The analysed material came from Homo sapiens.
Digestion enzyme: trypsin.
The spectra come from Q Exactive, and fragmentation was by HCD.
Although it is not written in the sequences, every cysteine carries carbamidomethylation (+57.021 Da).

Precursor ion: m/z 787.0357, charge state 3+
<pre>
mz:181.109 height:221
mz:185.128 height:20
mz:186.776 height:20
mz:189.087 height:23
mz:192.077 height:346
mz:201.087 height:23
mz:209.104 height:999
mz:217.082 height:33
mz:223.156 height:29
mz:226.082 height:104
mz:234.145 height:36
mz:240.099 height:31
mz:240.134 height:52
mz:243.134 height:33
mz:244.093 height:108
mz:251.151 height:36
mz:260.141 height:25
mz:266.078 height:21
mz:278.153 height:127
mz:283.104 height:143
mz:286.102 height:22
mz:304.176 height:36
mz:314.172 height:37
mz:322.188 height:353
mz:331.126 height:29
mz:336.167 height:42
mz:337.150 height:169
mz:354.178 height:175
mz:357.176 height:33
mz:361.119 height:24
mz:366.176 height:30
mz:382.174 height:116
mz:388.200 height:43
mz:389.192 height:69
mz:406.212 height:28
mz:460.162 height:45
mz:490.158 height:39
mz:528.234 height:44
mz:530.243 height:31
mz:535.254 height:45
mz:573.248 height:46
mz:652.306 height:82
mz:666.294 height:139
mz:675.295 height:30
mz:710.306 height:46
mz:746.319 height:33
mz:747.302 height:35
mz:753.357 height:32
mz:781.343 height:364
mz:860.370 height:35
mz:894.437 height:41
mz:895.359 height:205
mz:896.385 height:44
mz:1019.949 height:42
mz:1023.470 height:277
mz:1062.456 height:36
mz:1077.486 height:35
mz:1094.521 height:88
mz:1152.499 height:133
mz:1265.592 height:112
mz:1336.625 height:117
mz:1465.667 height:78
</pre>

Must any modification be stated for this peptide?
None to report.

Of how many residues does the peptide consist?
Residue count: 20.

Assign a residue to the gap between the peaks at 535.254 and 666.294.
The difference is 131.040, which corresponds to methionine (M), residue mass 131.040.

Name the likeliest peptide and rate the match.
AHLSENELEALEKNDMEQMK (almost certain)

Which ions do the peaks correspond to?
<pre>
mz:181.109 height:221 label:a2
mz:185.128 height:20 label:AL internal
mz:186.776 height:20 label:?
mz:189.087 height:23 label:SE-CO internal
mz:192.077 height:346 label:?
mz:201.087 height:23 label:EA internal
mz:209.104 height:999 label:b2
mz:217.082 height:33 label:SE internal
mz:223.156 height:29 label:HL-CO internal
mz:226.082 height:104 label:EN-H2O internal
mz:234.145 height:36 label:?
mz:240.099 height:31 label:?
mz:240.134 height:52 label:?
mz:243.134 height:33 label:EL internal
mz:244.093 height:108 label:EN internal
mz:251.151 height:36 label:HL internal
mz:260.141 height:25 label:y2-H2O
mz:266.078 height:21 label:?
mz:278.153 height:127 label:y2
mz:283.104 height:143 label:?
mz:286.102 height:22 label:?
mz:304.176 height:36 label:b3-H2O
mz:314.172 height:37 label:LEA internal
mz:322.188 height:353 label:b3
mz:331.126 height:29 label:SEN internal
mz:336.167 height:42 label:?
mz:337.150 height:169 label:?
mz:354.178 height:175 label:?
mz:357.176 height:33 label:NEL internal
mz:361.119 height:24 label:NDM internal
mz:366.176 height:30 label:?
mz:382.174 height:116 label:b7-H2O++
mz:388.200 height:43 label:y3-H2O
mz:389.192 height:69 label:y3-NH3
mz:406.212 height:28 label:y3
mz:460.162 height:45 label:?
mz:490.158 height:39 label:NDME internal
mz:528.234 height:44 label:?
mz:530.243 height:31 label:?
mz:535.254 height:45 label:y4
mz:573.248 height:46 label:?
mz:652.306 height:82 label:b6
mz:666.294 height:139 label:y5
mz:675.295 height:30 label:?
mz:710.306 height:46 label:?
mz:746.319 height:33 label:?
mz:747.302 height:35 label:?
mz:753.357 height:32 label:a7
mz:781.343 height:364 label:b7
mz:860.370 height:35 label:?
mz:894.437 height:41 label:b8
mz:895.359 height:205 label:y7
mz:896.385 height:44 label:?
mz:1019.949 height:42 label:?
mz:1023.470 height:277 label:b9
mz:1062.456 height:36 label:?
mz:1077.486 height:35 label:b10-NH3
mz:1094.521 height:88 label:b10
mz:1152.499 height:133 label:y9
mz:1265.592 height:112 label:y10
mz:1336.625 height:117 label:b12
mz:1465.667 height:78 label:y12
</pre>

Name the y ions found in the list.
y2, y3, y4, y5, y7, y9, y10 and y12.